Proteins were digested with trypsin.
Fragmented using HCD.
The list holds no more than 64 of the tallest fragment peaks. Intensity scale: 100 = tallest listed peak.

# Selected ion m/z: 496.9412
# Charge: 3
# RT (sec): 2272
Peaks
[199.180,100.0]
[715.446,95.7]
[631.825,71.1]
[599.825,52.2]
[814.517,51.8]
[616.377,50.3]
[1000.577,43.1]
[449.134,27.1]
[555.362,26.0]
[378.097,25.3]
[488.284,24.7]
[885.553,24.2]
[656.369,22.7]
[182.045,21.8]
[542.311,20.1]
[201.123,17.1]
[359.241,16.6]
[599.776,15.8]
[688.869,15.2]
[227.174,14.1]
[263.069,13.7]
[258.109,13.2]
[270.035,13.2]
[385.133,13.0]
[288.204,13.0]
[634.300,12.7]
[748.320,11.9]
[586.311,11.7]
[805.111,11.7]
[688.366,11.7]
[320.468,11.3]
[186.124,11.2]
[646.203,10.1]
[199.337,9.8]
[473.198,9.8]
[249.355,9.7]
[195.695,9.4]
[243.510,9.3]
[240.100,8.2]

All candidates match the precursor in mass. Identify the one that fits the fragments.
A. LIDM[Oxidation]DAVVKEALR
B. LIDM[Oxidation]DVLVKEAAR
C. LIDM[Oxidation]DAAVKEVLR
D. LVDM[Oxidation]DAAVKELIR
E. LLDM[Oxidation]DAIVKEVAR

A fits best. Tally of matched b and y ions: 11 for A, 5 for B, 7 for C, 2 for D and 6 for E.

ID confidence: high
Interpreted peaks:
- y2, 288.20
- y3, 359.24
- y4, 488.28
- y5, 616.38
- y6, 715.45
- y7, 814.52
- y8, 885.55
- y9, 1000.58
- y11^2, 631.83
- y12^2, 688.37
- b2, 227.17
- y11-64^2, 599.83
- y12-64^2, 656.37
- a2, 199.18
- DM[Oxidation] internal, 263.07
- DM[Oxidation]D internal, 378.10
- DM[Oxidation]DA internal, 449.13
- y12^2 M+1, 688.87